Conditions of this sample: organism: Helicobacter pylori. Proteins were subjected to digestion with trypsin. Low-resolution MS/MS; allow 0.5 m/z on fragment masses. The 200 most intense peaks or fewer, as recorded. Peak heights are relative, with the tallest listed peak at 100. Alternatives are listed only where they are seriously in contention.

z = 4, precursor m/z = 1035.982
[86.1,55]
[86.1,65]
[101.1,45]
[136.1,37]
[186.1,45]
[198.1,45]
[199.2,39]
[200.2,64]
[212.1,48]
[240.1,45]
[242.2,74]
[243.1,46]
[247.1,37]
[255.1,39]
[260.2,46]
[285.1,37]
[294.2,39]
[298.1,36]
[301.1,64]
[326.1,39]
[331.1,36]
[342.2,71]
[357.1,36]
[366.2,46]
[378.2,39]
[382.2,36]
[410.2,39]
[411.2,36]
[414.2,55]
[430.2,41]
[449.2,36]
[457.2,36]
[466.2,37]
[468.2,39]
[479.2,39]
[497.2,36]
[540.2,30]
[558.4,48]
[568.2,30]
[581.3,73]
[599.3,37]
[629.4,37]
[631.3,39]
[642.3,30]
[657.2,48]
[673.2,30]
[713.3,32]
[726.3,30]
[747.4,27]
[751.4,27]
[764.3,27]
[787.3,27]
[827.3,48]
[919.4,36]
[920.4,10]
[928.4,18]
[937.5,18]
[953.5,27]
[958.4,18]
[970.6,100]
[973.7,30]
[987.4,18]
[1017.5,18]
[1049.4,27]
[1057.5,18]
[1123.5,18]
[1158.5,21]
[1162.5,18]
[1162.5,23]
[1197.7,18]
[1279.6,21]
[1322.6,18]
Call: ISGHYDNYKENMYFTM(+15.99)IDEQEYGIKPMNC(+57.02)VGHIK
Estimated probability: 0.35
Other possibilities: ISGHYDNYKENM(+15.99)YFTMIDEQEYGIKPMNC(+57.02)VGHIK 0.30; ISGHYDNYKENMYFTMIDEQEYGIKPM(+15.99)NC(+57.02)VGHIK 0.25
Protein match: Threonine--tRNA ligase (thrS, A0AB74KMZ2); Position in protein: 282-315; Taxon: Helicobacter pylori; Measured neutral mass: 4139.899 Da
Peak annotations, taking the likeliest candidate: 242.2 y2-H2O, 86.1 imm. L/I, 827.3 y7, 558.4 b5, 260.2 y2, 198.1 b4^2+, 136.1 imm. Y, 713.3 y6, 540.2 b5-H2O or b9^2+, 673.2 b6, 747.4 b18^3+, 787.3 b7, 1279.6 y11-NH3, 958.4 y8, 1057.5 y18-NH3^2+ or y18-H2O^2+